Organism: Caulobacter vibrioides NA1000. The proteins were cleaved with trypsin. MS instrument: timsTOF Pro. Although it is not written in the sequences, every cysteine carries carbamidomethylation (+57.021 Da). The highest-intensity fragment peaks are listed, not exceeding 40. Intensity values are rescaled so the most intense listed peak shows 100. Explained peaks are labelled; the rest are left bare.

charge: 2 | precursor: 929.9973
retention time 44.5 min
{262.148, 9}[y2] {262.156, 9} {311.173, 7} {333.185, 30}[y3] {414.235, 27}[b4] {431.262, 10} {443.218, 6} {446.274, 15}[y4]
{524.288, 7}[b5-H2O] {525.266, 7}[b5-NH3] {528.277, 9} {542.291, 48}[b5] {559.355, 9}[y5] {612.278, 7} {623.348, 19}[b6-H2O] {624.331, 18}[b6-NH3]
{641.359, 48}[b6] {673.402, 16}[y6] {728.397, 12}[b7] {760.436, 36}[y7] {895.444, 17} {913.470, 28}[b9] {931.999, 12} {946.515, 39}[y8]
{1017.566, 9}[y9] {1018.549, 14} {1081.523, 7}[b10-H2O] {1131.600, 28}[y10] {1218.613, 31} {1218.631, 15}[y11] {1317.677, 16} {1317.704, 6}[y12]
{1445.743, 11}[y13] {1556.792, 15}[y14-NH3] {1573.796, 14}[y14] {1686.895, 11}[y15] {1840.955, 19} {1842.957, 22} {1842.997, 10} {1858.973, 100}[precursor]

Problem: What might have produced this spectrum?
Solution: TAIQQVSNAWSNLLASR
P(correct): 99%

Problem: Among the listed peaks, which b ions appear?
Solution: b4, b5, b6, b7 and b9.

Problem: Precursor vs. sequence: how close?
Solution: The theoretical m/z is 929.9921, which gives an error of +5.6 ppm.

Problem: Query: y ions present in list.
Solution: y2, y3, y4, y5, y6, y7, y8, y9, y10, y11, y12, y13, y14 and y15.